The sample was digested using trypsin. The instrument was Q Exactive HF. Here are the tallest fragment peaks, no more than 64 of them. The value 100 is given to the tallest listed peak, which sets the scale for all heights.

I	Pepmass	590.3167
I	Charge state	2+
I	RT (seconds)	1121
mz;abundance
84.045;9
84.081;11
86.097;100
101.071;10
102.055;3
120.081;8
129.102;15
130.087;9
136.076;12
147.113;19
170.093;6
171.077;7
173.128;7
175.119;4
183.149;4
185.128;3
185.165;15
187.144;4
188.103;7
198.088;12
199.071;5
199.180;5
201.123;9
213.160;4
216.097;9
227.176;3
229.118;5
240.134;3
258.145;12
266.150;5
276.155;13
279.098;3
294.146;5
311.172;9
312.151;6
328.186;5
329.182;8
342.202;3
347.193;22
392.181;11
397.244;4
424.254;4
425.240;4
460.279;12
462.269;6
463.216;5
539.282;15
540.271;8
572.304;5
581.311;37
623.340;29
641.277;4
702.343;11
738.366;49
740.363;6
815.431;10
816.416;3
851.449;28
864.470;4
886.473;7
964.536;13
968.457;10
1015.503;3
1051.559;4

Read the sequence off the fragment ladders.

The precursor sits at m/z 590.3167 with charge 2+, so the neutral mass is 1178.619 Da.

Reading from the C-terminal end, the y series starts at water plus a proton (19.018):
y1 147.113: +128.095 = K
y2 276.155: +129.042 = E
y3 347.193: +71.038 = A
y4 460.279: +113.086 = L/I
y5 623.340: +163.061 = Y
y6 738.366: +115.026 = D
y7 851.449: +113.083 = L/I
y8 964.536: +113.087 = L/I
y9 1051.559: +87.023 = S
Step from the final y ion to the whole peptide (MH+): 128.07 = Q

Stepping through the b ions from the N-terminus, beginning from a proton (1.007):
b2 216.097: +215.090 = a gap that could be N + T, or Q + S
b3 329.182: +113.085 = L/I

The matched peptide reads QSLLDYLAEK and has a calculated mass of 1178.618 Da. The ladders do not distinguish L from I.

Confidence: 99%
Matched peaks: 147.113 y1; 276.155 y2; 347.193 y3; 460.279 y4; 623.340 y5; 738.366 y6; 851.449 y7; 964.536 y8; 1051.559 y9; 216.097 b2; 329.182 b3; 129.102 y1-H2O; 130.087 y1-NH3; 258.145 y2-H2O; 198.088 b2-H2O; 199.071 b2-NH3; 311.172 b3-H2O; 312.151 b3-NH3; 424.254 b4-H2O; 425.240 b4-NH3; 539.282 b5-H2O; 540.271 b5-NH3; 702.343 b6-H2O; 815.431 b7-H2O; 816.416 b7-NH3; 886.473 b8-H2O; 1015.503 b9-H2O; 101.071 a1; 188.103 a2; 581.311 p-H2O 2+; 173.128 int SL-CO; 185.128 int LA; 199.180 int LL-CO; 201.123 int SL; 227.176 int LL; 229.118 int LD; 279.098 int DY; 342.202 int LLD; 392.181 int LDY; 463.216 int DYLA; 84.045 immonium E-H2O; 84.081 immonium K-NH3; 86.097 immonium L/I; 102.055 immonium E; 136.076 immonium Y